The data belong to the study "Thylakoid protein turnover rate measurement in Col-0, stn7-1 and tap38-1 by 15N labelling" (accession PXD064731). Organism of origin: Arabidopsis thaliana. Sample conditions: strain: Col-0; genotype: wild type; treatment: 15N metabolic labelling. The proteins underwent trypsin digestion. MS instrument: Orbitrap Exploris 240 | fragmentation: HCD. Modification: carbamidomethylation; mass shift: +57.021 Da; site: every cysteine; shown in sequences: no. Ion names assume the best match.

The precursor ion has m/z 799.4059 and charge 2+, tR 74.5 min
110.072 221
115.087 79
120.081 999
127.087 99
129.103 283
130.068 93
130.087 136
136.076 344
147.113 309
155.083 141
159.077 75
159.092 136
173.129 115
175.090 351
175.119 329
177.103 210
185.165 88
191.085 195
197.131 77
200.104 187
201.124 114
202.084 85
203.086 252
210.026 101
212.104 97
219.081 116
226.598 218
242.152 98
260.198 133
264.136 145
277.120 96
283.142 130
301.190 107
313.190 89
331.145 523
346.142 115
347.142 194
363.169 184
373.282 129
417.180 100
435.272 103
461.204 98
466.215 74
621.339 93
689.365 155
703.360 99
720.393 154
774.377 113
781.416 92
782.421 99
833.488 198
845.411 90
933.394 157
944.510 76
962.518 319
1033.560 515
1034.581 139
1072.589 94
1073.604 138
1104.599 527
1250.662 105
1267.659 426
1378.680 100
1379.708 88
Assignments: 147.113 [y(1)], 260.198 [y(2)], 373.282 [y(3)], 720.393 [y(5)], 833.488 [y(6)], 962.518 [y(7)], 1033.560 [y(8)], 1104.599 [y(9)], 1267.659 [y(10)], 203.086 [b(2)], 331.145 [b(3)], 129.103 [y(1)-H2O], 130.087 [y(1)-NH3], 703.360 [y(5)-NH3], 944.510 [y(7)-H2O], 1378.680 [y(11)-NH3], 689.365 [y(11)-H2O++], 175.090 [a(2)], 200.104 [int(AQ)], 363.169 [int(AQY)], 461.204 [int(ELW[+31.9898])], 136.076 [imm Y], 159.092 [imm W]
Top candidate: MAQYAAELW[+31.9898]ELLK, 90%
Mods: dioxidation on W9
Molecular formula: C73H112N16O22S
Share of listed intensity explained: 49%
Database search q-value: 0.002
Observed mass: 1596.797 Da
Residues whose order the peaks leave open: M1-A2, W9-E10